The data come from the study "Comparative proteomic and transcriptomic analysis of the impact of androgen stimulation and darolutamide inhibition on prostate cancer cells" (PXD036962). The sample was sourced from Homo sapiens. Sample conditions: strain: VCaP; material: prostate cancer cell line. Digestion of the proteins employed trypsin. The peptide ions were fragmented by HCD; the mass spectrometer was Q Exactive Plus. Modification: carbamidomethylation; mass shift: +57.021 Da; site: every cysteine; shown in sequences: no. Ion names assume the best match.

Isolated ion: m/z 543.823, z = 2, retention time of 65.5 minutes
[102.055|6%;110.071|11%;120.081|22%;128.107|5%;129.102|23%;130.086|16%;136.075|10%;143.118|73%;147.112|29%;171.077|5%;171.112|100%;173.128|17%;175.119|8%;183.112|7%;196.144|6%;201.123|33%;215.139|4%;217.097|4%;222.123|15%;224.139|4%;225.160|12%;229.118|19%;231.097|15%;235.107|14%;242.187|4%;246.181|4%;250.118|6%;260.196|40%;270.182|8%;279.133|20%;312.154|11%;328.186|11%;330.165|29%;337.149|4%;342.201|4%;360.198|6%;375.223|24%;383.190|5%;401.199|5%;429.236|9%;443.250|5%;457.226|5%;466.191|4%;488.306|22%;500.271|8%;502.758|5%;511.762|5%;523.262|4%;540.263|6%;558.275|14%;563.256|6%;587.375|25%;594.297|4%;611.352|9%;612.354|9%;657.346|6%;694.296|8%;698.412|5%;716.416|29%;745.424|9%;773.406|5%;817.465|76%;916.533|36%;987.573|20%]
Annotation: 102.055 (imm(E)), 129.102 (y1-H2O), 130.086 (y1-NH3), 143.118 (a2), 147.112 (y1), 171.112 (b2), 173.128 (int VT-CO), 183.112 (int VT-H2O), 201.123 (int VT), 229.118 (int EV), 231.097 (int TE), 242.187 (a3), 260.196 (y2), 270.182 (b3), 312.154 (int VTE-H2O), 328.186 (int VID), 330.165 (int VTE), 342.201 (int EVI), 375.223 (y3), 401.199 (int AVTE), 429.236 (int VTEV), 443.250 (int TEVI), 457.226 (int EVID), 488.306 (y4), 500.271 (b5), 587.375 (y5), 698.412 (y6-H2O), 716.416 (y6), 817.465 (y7), 916.533 (y8), 987.573 (y9)
Best candidate: VAVTEVIDLK
Chance of being right: 99%
Modified residues: none
Formula: C49H87N11O16
Share of listed intensity explained: 73%
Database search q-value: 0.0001
Protein: Protein bicaudal D homolog 1 (BICD1, Q96G01)
Species: Homo sapiens
Precursor neutral mass: 1085.631 Da
Residues the ladder does not order: none